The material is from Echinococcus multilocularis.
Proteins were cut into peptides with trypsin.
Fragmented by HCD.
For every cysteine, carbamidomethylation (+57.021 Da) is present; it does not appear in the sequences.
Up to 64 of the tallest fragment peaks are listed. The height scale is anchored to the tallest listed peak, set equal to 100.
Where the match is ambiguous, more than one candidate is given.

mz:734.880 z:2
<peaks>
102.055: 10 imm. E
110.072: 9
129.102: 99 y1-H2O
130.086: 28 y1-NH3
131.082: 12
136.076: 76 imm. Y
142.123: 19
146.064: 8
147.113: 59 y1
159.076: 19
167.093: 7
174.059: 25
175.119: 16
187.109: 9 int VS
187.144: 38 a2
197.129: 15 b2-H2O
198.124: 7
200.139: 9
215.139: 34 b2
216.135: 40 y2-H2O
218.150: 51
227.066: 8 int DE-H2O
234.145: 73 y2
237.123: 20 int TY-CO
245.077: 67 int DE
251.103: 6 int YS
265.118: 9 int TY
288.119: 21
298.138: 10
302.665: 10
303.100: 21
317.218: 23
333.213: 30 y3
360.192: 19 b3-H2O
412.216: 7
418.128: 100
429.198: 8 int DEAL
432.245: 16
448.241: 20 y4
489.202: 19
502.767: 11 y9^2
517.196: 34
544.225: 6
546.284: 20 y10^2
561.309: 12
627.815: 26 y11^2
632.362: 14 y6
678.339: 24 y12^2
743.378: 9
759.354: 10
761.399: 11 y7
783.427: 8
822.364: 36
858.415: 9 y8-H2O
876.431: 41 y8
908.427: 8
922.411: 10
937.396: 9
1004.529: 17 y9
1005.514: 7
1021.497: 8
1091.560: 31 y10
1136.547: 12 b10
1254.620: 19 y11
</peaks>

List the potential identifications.
ITYSKDEALDVSK
Assignment confidence: 99%
Runners-up: nothing close

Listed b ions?
b2 and b10.